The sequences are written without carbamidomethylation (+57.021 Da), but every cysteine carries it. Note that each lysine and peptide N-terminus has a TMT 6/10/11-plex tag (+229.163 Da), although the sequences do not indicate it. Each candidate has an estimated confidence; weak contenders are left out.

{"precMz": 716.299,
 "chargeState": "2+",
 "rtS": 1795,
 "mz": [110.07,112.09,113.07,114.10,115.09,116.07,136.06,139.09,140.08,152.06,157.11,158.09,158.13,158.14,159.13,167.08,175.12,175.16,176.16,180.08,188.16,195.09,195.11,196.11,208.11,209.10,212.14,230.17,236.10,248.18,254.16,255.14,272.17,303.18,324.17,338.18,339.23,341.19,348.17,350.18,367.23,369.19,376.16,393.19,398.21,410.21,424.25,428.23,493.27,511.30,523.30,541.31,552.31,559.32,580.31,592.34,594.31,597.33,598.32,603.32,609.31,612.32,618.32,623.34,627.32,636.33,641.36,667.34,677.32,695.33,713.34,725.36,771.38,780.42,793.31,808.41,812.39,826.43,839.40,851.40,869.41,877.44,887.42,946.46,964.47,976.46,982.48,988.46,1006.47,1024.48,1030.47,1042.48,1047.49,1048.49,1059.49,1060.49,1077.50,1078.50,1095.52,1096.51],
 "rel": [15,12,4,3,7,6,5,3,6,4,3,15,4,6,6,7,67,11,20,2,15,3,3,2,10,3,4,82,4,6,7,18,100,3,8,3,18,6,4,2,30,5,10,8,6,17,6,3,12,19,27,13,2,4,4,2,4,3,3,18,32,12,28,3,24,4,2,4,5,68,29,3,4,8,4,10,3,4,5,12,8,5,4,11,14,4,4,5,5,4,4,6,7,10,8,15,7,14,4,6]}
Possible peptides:
1) HGS[Phospho]SDISS[Phospho]PR	leaning, 75%
2) HGSS[Phospho]DISS[Phospho]PR	doubtful, 25%
Protein match: BUD13 homolog (BUD13, Q9BRD0) | Residues: 233-242 | Precursor neutral mass: 1430.583 Da
Ions assigned for the leading candidate: 110.07 = imm(H), 112.09 = imm(R-NH3), 157.11 = y1-H2O, 158.09 = y1-NH3, 175.12 = y1, 230.17 = whole tag, 254.16 = y2-H2O, 255.14 = y2-NH3, 272.17 = y2, 339.23 = a1, 341.19 = y3-H3PO4, 348.17 = b5-H3PO4++, 367.23 = b1, 424.25 = b2, 428.23 = y4-H3PO4, 493.27 = b3-H3PO4, 541.31 = y5-H3PO4, 580.31 = b4-H3PO4, 695.33 = b5-H3PO4, 793.31 = b5, 808.41 = b6-H3PO4

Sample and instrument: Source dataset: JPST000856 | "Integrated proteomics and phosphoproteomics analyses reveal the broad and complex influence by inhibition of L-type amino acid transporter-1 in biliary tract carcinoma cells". This one is from Homo sapiens. Recorded for this sample: strain: KKU-100; material: biliary tract cancer cells; extract: IMAC phosphopeptide enrichment. Enzyme used for proteolysis: trypsin. MS instrument: Q Exactive.